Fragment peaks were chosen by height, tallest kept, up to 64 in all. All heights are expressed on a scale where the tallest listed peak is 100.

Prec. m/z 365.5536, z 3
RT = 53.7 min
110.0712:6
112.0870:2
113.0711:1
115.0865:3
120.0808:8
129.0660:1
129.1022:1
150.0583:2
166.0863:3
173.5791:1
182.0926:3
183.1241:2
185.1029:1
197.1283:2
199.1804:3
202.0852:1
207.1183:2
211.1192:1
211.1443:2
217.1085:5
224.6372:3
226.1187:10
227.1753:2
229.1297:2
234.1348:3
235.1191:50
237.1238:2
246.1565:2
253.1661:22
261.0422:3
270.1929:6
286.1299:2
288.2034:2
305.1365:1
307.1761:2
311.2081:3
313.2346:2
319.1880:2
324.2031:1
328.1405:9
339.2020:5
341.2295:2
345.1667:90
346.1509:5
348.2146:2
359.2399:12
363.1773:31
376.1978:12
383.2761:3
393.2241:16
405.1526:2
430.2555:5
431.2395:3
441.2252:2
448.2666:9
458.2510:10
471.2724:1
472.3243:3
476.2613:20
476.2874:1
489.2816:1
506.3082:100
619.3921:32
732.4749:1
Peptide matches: {"HPQIIIRAF": "99%"}
Mods: none
Monoisotopic mass: 1093.6396 Da
Precursor mass error: -0.6 ppm
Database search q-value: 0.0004
Annotated peaks:
m/z 166.0863: y1
m/z 237.1238: y2
m/z 393.2241: y3
m/z 506.3082: y4
m/z 619.3921: y5
m/z 732.4749: y6
m/z 235.1191: b2
m/z 363.1773: b3
m/z 182.0926: b3++
m/z 476.2613: b4
m/z 376.1978: y3-NH3
m/z 489.2816: y4-NH3
m/z 217.1085: b2-H2O
m/z 345.1667: b3-H2O
m/z 346.1509: b3-NH3
m/z 173.5791: b3-NH3++
m/z 458.2510: b4-H2O
m/z 448.2666: a4
m/z 199.1804: II-CO internal
m/z 226.1187: PQ internal
m/z 227.1753: II internal
m/z 270.1929: IR internal
m/z 339.2020: PQI internal
m/z 341.2295: IRA internal
m/z 383.2761: IIR internal
m/z 110.0712: imm. H
m/z 112.0870: imm. R-NH3
m/z 120.0808: imm. F

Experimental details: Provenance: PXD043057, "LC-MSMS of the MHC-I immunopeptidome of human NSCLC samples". The material is from Homo sapiens. Sample details: material: lung tumor tissue; clinical group: non-small cell lung carcinoma; extract: MHC class I immunoprecipitation (W6/32), eluted peptides. These are peptides measured without any protease digest. Spectra from orbitrap.